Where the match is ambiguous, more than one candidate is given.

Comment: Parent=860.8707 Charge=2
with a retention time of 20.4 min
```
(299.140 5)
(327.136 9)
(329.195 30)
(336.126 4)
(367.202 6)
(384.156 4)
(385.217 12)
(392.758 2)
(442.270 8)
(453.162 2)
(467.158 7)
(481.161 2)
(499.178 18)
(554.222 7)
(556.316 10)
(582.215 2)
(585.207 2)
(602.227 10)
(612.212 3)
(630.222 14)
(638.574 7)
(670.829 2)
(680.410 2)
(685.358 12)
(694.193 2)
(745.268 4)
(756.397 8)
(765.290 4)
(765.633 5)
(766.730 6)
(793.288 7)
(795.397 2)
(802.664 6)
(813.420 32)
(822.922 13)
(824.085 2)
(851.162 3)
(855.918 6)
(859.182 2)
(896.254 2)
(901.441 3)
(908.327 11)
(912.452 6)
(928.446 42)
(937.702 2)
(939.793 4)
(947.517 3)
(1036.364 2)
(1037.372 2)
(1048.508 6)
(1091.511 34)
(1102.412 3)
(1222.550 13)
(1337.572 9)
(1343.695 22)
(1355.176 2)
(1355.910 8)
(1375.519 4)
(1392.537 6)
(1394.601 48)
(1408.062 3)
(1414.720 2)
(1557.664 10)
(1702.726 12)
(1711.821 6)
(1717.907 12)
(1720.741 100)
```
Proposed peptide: YYGDMYDGAENLPGR (99%)
Modifications: none | Backbone bonds with an ion: 12 of 14 | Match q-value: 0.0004 | Source protein: glucan 1,4-alpha-glucosidase (P43SY_011123, A0AAD5Q4I3) | Residues: 247-261
Peak labels:
* 329.195 = y3
* 442.270 = y4
* 556.316 = y5
* 685.358 = y6
* 756.397 = y7
* 813.420 = y8
* 928.446 = y9
* 1091.511 = y10
* 1222.550 = y11
* 1337.572 = y12
* 1394.601 = y13
* 1557.664 = y14
* 327.136 = b2
* 384.156 = b3
* 499.178 = b4
* 630.222 = b5
* 793.288 = b6
* 908.327 = b7
* 1036.364 = b9
* 1392.537 = b12
* 795.397 = y8-H2O
* 612.212 = b5-H2O
* 1375.519 = b12-NH3
* 299.140 = a2
* 602.227 = a5
* 765.290 = a6
* 467.158 = internal-YGDM
* 1037.372 = b9 13C

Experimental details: Origin (species): Pythium sp. PV So7. Sample conditions: strain: Pi-S; material: cell-free culture filtrate; medium: Sabouraud dextrose broth; time: 7 days; treatment: 37 °C (body temperature). Digestion was done with trypsin. The mass spectrometer used for acquisition was Bruker Daltonics micrOTOF series.